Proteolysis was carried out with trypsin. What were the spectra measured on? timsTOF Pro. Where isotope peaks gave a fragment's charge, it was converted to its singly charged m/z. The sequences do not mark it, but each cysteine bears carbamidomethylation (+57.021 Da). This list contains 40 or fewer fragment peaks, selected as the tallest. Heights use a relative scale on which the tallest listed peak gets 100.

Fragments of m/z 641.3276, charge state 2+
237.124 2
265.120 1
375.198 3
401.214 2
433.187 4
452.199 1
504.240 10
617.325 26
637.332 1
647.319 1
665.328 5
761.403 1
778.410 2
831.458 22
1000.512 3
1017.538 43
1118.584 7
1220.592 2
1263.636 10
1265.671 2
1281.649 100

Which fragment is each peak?
375.198 [y3]; 504.240 [y4]; 617.325 [y5]; 831.458 [y6]; 1017.538 [y7]; 1118.584 [y8]; 265.120 [b2]; 665.328 [b4]; 778.410 [b5]; 1000.512 [y7-NH3]; 433.187 [b3-H2O]; 647.319 [b4-H2O]; 237.124 [a2]; 637.332 [a4]; 1281.649 [prec]

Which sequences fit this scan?
YTWK(+86.04)LEEAR [highly likely]